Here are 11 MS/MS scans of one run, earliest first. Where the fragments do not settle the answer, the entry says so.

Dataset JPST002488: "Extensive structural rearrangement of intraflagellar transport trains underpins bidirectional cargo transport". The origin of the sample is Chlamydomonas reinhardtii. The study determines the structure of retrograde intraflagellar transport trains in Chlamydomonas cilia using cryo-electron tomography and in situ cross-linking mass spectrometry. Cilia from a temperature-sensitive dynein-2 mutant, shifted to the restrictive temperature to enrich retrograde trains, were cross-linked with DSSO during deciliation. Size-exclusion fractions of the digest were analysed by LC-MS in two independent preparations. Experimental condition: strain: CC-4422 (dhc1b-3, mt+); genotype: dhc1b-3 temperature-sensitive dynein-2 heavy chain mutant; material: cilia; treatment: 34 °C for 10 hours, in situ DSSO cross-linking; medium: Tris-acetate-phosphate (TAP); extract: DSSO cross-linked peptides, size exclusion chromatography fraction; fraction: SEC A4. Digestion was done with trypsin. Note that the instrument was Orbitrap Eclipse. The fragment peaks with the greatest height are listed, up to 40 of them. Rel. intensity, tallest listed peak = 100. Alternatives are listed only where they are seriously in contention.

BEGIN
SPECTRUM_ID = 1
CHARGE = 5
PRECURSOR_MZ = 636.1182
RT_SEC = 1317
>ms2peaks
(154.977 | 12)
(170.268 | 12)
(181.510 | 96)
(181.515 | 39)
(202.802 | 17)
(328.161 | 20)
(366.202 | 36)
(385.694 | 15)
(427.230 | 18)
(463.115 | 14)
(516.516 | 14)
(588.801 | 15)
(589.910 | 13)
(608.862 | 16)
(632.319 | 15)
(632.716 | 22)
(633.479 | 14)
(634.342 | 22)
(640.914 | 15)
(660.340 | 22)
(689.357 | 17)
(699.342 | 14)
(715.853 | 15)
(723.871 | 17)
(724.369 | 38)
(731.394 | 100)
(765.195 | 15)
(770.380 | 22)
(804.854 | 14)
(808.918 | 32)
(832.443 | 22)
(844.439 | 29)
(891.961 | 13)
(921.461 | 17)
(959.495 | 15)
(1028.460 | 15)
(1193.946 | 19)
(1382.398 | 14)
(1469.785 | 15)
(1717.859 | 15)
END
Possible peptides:
1. GAAGAVGTGGAAGGASFTQAGLQAAALC(cam)TPPPGAHR [0.90]
Labelled peaks: 634.342 = y6 | 731.394 = y7 | 366.202 = y7^2 | 832.443 = y8 | 588.801 = y11^2 | 723.871 = y14^2 | 808.918 = y16^2 | 844.439 = y17^2 | 328.161 = b5 | 427.230 = b6 | 699.342 = b10 | 770.380 = b11 | 632.716 = precursor-NH3^5

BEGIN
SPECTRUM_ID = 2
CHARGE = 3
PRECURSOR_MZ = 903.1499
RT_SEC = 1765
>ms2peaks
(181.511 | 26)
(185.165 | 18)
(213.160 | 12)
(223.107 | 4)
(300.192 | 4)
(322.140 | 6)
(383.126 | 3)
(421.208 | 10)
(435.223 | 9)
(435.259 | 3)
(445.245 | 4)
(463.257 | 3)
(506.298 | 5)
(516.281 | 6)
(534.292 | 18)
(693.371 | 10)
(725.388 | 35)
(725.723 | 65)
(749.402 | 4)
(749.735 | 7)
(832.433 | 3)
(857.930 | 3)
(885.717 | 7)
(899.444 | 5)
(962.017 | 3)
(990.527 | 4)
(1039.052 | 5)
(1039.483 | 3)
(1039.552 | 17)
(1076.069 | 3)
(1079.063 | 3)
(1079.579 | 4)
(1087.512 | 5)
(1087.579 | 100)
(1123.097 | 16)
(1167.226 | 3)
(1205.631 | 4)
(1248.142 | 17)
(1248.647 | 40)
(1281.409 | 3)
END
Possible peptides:
1. VISYAPPGGGLLVSNAEQPARGPLGMR [0.90]
Labelled peaks: 962.017 = y19^2 | 990.527 = y20^2 | 1039.052 = y21^2 | 1087.579 = y22^2 | 1123.097 = y23^2 | 1248.142 = y25^2 | 832.433 = y25^3 | 213.160 = b2 | 300.192 = b3 | 463.257 = b4 | 534.292 = b5 | 1039.552 = b21^2 | 1079.063 = y22-NH3^2 | 445.245 = b4-H2O | 516.281 = b5-H2O | 185.165 = a2 | 435.259 = a4 | 506.298 = a5 | 322.140 = int(SYA) | 435.223 = int(ISYA) | 1248.647 = y25^2+i

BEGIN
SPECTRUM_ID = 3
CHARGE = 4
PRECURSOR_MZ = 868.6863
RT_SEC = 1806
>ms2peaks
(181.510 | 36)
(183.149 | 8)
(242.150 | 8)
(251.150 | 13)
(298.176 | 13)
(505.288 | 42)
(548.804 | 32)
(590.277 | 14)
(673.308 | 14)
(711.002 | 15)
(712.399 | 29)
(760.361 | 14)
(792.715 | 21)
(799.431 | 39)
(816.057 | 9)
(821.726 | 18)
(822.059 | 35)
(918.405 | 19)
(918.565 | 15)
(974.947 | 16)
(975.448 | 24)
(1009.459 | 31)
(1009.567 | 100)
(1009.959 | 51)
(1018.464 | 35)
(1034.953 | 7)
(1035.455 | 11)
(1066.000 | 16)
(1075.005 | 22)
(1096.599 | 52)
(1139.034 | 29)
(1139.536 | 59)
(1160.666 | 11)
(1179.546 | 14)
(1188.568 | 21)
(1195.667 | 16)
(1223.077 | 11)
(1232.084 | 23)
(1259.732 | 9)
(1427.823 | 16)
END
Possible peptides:
1. LHTEEQEDGEARPDLDLSLQVSPISPIGGSGPK [0.90]
Labelled peaks: 712.399 = y8 | 799.431 = y9 | 1009.567 = y11 | 505.288 = y11^2 | 1096.599 = y12 | 548.804 = y12^2 | 1195.667 = y13 | 251.150 = b2 | 918.405 = b16^2 | 974.947 = b17^2 | 1018.464 = b18^2 | 1075.005 = b19^2 | 1139.034 = b20^2 | 1188.568 = b21^2 | 792.715 = b21^3 | 1232.084 = b22^2 | 821.726 = b22^3 | 1009.459 = b18-H2O^2 | 1009.959 = b18-NH3^2 | 1066.000 = b19-H2O^2 | 1223.077 = b22-H2O^2 | 242.150 = int(LQ) | 298.176 = int(SPI) | 822.059 = b22^3+i | 975.448 = b17^2+i | 1139.536 = b20^2+i

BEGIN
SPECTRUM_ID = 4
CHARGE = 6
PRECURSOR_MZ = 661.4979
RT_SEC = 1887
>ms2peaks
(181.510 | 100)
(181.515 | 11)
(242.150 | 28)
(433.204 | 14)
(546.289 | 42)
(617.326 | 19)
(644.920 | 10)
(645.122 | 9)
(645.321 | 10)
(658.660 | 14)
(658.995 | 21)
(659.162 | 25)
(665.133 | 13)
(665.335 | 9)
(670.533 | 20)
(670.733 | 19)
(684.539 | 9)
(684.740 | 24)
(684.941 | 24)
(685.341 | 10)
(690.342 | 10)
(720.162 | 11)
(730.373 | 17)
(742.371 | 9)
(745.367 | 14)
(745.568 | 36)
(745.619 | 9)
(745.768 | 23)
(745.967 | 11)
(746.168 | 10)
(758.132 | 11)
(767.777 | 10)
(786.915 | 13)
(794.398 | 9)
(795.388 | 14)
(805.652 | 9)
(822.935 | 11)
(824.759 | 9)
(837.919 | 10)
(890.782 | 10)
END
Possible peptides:
1. LQEGQQHMSAALAEQAEREAAAALGLHHAAQQALEER [0.60]
2. something unlisted [0.40]
Labelled peaks: 433.204 = y3 | 546.289 = y4 | 617.326 = y5 | 645.321 = y11^2 | 730.373 = y13^2 | 786.915 = y14^2 | 890.782 = y25^3 | 242.150 = b2 | 658.660 = precursor-NH3^6

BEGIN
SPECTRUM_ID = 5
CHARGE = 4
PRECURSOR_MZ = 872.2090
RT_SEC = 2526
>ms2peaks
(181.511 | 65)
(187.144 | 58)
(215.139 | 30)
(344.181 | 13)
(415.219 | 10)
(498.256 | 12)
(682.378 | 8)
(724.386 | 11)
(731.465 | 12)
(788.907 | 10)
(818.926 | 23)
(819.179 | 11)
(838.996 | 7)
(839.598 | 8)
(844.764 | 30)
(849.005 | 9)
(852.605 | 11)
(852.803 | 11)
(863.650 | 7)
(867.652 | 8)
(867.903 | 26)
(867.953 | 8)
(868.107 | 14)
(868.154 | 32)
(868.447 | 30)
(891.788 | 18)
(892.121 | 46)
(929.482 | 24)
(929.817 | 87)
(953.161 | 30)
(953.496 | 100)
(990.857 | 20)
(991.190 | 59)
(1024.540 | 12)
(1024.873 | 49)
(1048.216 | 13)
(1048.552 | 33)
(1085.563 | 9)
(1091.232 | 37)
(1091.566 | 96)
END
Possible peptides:
1. TIEATLALAAGLHTAGRFDEARPLYDAATAAATR [0.90]
Labelled peaks: 724.386 = y14^2 | 788.907 = y15^2 | 868.107 = y25^3 | 891.788 = y26^3 | 929.482 = y27^3 | 953.161 = y28^3 | 990.857 = y29^3 | 1024.540 = y30^3 | 1048.216 = y31^3 | 1091.232 = y32^3 | 215.139 = b2 | 344.181 = b3 | 415.219 = b4 | 682.378 = b14^2 | 498.256 = b5-H2O | 187.144 = a2 | 867.953 = precursor-NH3^4 | 868.447 = y25^3+i | 892.121 = y26^3+i | 991.190 = y29^3+i | 1048.552 = y31^3+i | 1091.566 = y32^3+i

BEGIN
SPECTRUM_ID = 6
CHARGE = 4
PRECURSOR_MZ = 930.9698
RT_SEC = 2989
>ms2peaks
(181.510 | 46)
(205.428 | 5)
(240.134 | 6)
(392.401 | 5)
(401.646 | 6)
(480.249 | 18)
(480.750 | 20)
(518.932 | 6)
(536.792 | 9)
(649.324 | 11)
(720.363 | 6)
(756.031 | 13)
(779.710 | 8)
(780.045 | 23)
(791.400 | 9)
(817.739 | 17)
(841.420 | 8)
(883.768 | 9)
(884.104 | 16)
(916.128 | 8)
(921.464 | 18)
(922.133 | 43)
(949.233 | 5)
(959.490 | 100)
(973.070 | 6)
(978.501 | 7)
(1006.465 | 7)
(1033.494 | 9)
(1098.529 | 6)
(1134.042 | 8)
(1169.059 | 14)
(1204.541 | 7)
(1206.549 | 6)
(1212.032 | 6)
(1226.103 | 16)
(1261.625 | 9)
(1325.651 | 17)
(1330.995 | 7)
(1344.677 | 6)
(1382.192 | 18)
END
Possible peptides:
1. TFRHFDLDGDGYISKEELAAALAQLPAAASSAASAR [0.60]
2. something unlisted [0.40]
Labelled peaks: 649.324 = y7 | 720.363 = y8 | 791.400 = y9 | 959.490 = y11 | 480.249 = y11^2 | 536.792 = y12^2 | 1204.541 = b10 | 756.031 = b20^3 | 1169.059 = b21^2 | 779.710 = b21^3 | 883.768 = b24^3 | 921.464 = b25^3 | 240.134 = int(PAA) | 480.750 = y11^2+i | 780.045 = b21^3+i | 884.104 = b24^3+i

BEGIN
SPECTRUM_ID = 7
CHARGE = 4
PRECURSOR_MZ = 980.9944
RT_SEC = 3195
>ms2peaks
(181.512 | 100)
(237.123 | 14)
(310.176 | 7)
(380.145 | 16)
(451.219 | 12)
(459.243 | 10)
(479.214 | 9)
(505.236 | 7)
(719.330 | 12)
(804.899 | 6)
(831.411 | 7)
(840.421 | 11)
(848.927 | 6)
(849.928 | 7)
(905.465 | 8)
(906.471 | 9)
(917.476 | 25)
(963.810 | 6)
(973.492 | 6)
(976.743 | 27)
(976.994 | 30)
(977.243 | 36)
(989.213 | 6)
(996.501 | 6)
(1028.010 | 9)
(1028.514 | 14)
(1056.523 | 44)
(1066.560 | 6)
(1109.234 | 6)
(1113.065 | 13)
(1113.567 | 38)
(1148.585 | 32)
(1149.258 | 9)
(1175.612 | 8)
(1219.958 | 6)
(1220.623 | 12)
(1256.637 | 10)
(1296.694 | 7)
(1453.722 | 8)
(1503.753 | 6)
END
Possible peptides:
1. YTDVTFVKIDIDNTALGNTVNDHSITGVPTFVYYK [0.90]
Labelled peaks: 310.176 = y2 | 237.123 = y3^2 | 917.476 = y7 | 459.243 = y7^2 | 1028.010 = y18^2 | 1056.523 = y19^2 | 1113.065 = y20^2 | 1148.585 = y21^2 | 380.145 = b3 | 479.214 = b4 | 848.927 = b15^2 | 905.465 = b16^2 | 804.899 = b14-NH3^2 | 451.219 = a4 | 976.743 = precursor-NH3^4 | 976.994 = precursor-NH3^4+i | 977.243 = precursor-NH3^4+2i | 1028.514 = y18^2+i

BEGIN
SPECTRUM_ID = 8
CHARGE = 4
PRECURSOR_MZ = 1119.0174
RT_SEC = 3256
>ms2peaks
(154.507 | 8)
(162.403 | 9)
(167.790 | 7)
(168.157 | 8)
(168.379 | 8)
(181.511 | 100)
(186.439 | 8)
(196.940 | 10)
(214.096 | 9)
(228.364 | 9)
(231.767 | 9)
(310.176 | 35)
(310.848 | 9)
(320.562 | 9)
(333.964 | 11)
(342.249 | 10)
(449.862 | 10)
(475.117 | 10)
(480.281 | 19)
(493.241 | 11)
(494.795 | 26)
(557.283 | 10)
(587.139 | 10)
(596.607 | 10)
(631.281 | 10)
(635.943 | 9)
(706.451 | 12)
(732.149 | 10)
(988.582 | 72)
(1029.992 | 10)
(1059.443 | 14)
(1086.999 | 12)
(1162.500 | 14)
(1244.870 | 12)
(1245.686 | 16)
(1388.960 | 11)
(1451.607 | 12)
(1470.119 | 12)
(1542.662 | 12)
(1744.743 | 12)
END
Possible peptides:
1. EIMKEKEPQPPNLDFEMDPEDEEM(ox)YFQEPGQLLAVYK [0.30]
2. EIMKEKEPQPPNLDFEM(ox)DPEDEEMYFQEPGQLLAVYK [0.30]
3. something unlisted [0.40]
The site of the modification is ambiguous.
Labelled peaks (first sequence): 310.176 = y2 | 480.281 = y4 | 706.451 = y6 | 988.582 = y9 | 494.795 = y9^2 | 1245.686 = y11 | 557.283 = b9^2 | 1162.500 = b28^3

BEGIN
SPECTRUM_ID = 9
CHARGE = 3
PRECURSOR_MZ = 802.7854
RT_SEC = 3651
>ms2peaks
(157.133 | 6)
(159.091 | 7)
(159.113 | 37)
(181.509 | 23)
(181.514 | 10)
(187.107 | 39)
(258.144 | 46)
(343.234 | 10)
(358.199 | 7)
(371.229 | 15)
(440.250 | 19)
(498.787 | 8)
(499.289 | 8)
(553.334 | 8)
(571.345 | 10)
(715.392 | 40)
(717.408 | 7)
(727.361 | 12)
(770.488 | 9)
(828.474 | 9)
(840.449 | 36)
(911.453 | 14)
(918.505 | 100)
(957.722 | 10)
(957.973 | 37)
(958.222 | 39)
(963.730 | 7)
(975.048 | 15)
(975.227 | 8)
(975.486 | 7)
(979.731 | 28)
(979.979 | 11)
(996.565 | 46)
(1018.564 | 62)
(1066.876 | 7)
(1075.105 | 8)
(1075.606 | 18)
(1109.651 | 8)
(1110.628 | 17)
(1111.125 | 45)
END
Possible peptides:
1. SVAISLPGLTDDKLPALPALMGAR [0.90]
Labelled peaks: 715.392 = y7 | 358.199 = y7^2 | 828.474 = y8 | 996.565 = y10 | 498.787 = y10^2 | 1109.651 = y11 | 918.505 = y18^2 | 975.048 = y19^2 | 1018.564 = y20^2 | 1075.105 = y21^2 | 1110.628 = y22^2 | 187.107 = b2 | 258.144 = b3 | 371.229 = b4 | 571.345 = b6 | 440.250 = b5-H2O | 553.334 = b6-H2O | 159.113 = a2 | 343.234 = a4 | 499.289 = y10^2+i | 1075.606 = y21^2+i | 1111.125 = y22^2+i

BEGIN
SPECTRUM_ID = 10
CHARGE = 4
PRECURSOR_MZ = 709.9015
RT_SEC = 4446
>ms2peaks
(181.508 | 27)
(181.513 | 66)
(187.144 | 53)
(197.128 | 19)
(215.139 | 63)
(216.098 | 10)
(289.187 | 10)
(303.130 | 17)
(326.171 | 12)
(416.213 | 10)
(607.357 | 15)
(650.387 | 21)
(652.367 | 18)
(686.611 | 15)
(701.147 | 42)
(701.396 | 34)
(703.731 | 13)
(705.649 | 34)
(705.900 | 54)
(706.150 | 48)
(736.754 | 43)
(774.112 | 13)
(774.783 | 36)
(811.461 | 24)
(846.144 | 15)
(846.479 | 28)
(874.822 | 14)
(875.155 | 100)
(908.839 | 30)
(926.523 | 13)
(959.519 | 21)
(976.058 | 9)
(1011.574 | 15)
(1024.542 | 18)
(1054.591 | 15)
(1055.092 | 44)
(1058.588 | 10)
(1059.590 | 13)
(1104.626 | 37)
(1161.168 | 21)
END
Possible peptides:
1. LTSSQIVSAVHLVSDIKVWEEILAAK [0.90]
Labelled peaks: 289.187 = y3 | 959.519 = y8 | 1058.588 = y9 | 650.387 = y11^2 | 1054.591 = y19^2 | 774.112 = y21^3 | 874.822 = y24^3 | 215.139 = b2 | 197.128 = b2-H2O | 187.144 = a2 | 705.649 = precursor-NH3^4 | 303.130 = int(SSQ) | 416.213 = int(SSQI) | 705.900 = precursor-NH3^4+i | 706.150 = precursor-NH3^4+2i | 1059.590 = y9+i

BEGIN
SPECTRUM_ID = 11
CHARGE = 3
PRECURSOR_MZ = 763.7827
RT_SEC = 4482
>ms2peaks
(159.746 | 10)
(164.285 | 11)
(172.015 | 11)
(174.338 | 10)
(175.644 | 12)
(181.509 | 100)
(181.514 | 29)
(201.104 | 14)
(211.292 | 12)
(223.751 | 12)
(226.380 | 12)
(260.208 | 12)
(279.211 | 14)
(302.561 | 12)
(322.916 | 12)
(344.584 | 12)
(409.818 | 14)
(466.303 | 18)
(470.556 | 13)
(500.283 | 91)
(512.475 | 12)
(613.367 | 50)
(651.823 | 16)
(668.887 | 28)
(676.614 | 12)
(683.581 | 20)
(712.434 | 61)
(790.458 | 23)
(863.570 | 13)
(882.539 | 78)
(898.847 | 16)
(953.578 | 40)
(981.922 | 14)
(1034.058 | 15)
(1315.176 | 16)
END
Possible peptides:
1. KVGLPVLGVVENMAGLVLPVER [0.90]
Labelled peaks: 500.283 = y4 | 613.367 = y5 | 712.434 = y6 | 882.539 = y8 | 953.578 = y9 | 863.570 = b9 | 668.887 = b13^2 | 466.303 = int(PVLGV)